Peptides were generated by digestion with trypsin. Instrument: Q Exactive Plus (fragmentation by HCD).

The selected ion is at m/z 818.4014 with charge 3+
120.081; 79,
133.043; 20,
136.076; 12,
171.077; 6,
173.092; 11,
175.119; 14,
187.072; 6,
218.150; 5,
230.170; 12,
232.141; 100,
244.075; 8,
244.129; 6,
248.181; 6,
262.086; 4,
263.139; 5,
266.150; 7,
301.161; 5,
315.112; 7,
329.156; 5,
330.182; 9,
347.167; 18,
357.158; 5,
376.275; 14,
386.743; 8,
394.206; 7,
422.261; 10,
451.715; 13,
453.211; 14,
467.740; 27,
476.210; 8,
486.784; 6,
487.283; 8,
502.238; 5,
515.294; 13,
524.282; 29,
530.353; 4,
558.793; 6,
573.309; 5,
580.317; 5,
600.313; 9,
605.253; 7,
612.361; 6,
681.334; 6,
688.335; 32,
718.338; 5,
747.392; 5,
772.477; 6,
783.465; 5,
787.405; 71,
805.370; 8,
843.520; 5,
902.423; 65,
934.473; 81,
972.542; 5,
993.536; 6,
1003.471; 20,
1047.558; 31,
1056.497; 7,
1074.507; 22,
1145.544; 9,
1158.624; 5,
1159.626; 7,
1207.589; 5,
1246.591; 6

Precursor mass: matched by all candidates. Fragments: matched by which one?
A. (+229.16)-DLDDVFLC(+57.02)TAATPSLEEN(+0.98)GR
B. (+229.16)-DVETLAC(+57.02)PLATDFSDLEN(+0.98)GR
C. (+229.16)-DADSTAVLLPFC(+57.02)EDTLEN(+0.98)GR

A.

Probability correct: 0.90
Labelled peaks:
ion	m/z
imm. F	120.081
imm. C(cam)	133.043
internal TA	173.092
y1	175.119
intact tag	230.170
y2	232.141
internal C(+57.02)T-H2O	244.075
internal TAA	244.129
internal C(+57.02)T	262.086
y3-H2O	329.156
y3	347.167
y8^2+	451.715
y4	476.210
y9^2+	502.238
b3	573.309
y5	605.253
b4	688.335
y6	718.338
b5	787.405
y7	805.370
y8	902.423
b6	934.473
y9	1003.471
b7	1047.558
y10-H2O	1056.497
y10	1074.507
y11	1145.544
b8	1207.589
y12	1246.591